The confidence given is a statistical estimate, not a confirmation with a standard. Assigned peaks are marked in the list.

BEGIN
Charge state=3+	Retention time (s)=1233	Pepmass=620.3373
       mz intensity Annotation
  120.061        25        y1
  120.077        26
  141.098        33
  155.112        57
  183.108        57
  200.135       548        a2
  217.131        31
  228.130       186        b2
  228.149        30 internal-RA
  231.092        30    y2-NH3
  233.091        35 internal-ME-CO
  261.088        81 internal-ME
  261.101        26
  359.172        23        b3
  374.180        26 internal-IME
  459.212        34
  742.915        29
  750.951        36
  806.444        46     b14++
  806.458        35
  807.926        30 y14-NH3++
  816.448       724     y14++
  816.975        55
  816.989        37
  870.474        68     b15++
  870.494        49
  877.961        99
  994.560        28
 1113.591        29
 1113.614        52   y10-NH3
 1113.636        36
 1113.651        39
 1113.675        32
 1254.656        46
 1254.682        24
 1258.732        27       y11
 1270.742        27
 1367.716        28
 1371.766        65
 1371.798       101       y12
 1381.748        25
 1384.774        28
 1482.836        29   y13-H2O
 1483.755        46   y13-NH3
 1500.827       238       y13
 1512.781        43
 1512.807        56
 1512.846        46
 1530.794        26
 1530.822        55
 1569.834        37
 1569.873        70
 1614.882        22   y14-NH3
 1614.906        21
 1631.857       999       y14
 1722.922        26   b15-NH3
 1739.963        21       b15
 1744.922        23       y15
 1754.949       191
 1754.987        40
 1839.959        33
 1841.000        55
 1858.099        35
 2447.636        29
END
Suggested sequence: NIMEIQPFRRAAAIQT
Match confidence: probable
Molecular formula: C81H135N25O23S; Calculated mass: 1857.9883 Da; Precursor mass error: +0.9 ppm; Matched intensity: 66%; Bonds covered: 7 of 15; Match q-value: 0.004; Protein match: Semaphorin-7A (SEMA7A, O75326)

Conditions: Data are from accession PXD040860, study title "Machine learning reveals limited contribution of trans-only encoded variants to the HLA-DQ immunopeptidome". The origin of the sample is Homo sapiens. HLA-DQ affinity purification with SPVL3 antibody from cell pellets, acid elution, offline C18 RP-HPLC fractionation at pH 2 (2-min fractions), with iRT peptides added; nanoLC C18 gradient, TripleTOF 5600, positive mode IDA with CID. Conditions of this sample: run type: fraction series; strain: IHW09060; material: HLA-homozygous B lymphoblastoid cells; medium: RPMI with 15% fetal bovine serum and sodium pyruvate; extract: HLA-DQ-bound peptides (SPVL3 antibody affinity eluate); fraction: RP-HPLC fraction 22. These peptides were analyzed without prior protease digestion. Source instrument: TripleTOF 5600.